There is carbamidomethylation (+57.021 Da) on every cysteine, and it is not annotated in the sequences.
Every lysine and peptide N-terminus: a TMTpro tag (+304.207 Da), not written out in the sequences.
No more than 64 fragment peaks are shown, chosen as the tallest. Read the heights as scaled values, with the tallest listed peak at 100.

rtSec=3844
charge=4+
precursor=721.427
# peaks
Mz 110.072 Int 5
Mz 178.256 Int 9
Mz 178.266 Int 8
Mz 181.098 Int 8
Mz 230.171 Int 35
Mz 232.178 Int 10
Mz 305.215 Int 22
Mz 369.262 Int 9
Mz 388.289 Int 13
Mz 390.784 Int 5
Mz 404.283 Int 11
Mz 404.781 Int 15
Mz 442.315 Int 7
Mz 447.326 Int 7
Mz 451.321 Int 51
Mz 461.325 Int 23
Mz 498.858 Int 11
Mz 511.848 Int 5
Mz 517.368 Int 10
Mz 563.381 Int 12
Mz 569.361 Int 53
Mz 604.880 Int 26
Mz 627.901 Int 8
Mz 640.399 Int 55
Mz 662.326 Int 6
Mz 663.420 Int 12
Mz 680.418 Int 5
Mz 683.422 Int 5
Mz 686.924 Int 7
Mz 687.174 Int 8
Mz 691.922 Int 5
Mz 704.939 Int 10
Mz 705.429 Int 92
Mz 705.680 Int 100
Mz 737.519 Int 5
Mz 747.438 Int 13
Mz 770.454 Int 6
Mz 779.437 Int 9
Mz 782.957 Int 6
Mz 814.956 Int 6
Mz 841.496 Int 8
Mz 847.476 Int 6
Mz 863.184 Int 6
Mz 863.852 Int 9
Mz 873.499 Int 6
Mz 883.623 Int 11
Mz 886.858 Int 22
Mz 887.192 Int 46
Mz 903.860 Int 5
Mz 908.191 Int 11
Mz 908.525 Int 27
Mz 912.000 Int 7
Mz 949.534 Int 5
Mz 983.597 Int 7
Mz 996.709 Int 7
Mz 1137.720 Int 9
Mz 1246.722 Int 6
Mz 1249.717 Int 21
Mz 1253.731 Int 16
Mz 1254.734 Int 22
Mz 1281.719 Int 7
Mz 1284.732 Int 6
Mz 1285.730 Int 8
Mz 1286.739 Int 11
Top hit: KAITDAAMM[+15.9949]AEELKK [0.55] / KAITDAAM[+15.9949]MAEELKK [0.45]
Neutral mass: 2881.679 Da
Fragment ions, taking the likeliest candidate: 705.680: prec-CH4SO⁴⁺ 13C; 705.429: prec-CH4SO⁴⁺; 640.399: b7²⁺; 569.361: b5²⁺; 451.321: y1; 604.880: b6²⁺; 461.325: b3²⁺; 305.215: cleaved tag; 404.781: b2²⁺; 663.420: y6²⁺; 563.381: y4²⁺; 883.623: y2; 498.858: y3²⁺; 779.437: b9²⁺; 369.262: b1²⁺; 1137.720: b5; 841.496: y10-CH4SO²⁺; 627.901: y5²⁺; 442.315: y2²⁺; 996.709: y3; 814.956: b10²⁺; 873.499: y10²⁺; 511.848: b4²⁺; 737.519: b1

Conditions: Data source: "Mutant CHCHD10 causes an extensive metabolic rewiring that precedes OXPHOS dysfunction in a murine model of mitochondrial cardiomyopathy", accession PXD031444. Origin (species): Mus musculus. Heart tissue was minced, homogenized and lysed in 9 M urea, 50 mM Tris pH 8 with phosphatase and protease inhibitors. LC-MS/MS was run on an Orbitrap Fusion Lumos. Sample conditions: material: heart. The digesting enzyme was trypsin. The mass spectrometer used was Orbitrap Fusion Lumos, with HCD as the fragmentation method.